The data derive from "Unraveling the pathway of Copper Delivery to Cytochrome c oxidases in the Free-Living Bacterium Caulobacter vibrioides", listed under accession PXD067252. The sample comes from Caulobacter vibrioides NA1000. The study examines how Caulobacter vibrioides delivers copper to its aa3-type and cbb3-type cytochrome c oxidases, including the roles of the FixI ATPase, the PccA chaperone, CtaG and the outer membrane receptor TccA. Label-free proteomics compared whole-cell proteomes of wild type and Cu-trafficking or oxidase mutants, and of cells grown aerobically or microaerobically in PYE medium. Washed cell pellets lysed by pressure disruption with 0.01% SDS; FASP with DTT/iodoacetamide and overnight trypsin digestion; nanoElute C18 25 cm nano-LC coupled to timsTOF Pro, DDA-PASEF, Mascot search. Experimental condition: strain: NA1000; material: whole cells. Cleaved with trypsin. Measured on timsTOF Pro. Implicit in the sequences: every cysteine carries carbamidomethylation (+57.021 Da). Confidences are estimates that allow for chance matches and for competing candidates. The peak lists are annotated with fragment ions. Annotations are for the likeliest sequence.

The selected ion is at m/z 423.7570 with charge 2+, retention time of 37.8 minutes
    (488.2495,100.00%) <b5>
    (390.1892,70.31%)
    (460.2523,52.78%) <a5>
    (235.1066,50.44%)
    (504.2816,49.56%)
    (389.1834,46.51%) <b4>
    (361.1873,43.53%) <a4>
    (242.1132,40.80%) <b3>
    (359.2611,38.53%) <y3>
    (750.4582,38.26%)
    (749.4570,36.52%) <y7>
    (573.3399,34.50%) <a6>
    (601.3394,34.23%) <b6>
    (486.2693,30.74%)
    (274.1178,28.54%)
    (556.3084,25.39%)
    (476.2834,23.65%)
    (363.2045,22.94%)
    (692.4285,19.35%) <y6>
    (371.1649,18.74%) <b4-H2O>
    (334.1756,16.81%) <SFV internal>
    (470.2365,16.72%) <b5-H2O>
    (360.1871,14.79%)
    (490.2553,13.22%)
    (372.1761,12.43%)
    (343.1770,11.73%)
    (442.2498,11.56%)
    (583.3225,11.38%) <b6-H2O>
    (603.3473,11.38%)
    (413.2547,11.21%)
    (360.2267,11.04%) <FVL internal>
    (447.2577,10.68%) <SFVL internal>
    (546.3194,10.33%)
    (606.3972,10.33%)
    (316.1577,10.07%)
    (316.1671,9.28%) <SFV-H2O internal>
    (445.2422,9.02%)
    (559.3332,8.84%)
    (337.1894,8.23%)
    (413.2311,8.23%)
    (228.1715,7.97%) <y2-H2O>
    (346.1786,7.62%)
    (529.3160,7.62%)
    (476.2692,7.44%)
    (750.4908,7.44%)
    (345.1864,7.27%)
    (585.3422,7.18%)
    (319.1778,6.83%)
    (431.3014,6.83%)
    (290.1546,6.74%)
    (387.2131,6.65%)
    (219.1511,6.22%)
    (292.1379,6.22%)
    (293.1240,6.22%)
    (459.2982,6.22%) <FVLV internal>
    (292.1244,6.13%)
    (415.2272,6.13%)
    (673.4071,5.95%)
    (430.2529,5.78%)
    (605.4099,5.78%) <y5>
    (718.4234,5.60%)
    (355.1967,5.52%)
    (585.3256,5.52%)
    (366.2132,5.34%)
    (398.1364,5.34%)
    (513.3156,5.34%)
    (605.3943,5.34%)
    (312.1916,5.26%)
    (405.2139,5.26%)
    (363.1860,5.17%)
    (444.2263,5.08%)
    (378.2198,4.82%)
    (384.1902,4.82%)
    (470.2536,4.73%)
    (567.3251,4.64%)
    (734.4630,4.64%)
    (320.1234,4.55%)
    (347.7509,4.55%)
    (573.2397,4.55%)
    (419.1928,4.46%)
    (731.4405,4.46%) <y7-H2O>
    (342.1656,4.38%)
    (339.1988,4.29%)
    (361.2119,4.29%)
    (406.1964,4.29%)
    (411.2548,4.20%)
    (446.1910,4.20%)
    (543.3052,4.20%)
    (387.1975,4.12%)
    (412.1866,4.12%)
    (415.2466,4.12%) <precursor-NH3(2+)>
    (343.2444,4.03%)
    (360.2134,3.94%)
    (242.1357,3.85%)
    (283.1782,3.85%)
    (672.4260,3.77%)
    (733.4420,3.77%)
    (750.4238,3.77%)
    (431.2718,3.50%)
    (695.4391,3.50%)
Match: PGSFVLVK (0.98)
Formula: C41H67N9O10
Calculated monoisotopic mass: 845.5011 Da
Precursor mass error: -1.9 ppm
Cleavages seen: 6 of 7
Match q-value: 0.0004
Organism: Caulobacter vibrioides
Cleavage: one end was not made by the enzyme
Residues whose order the peaks leave open: V7-K8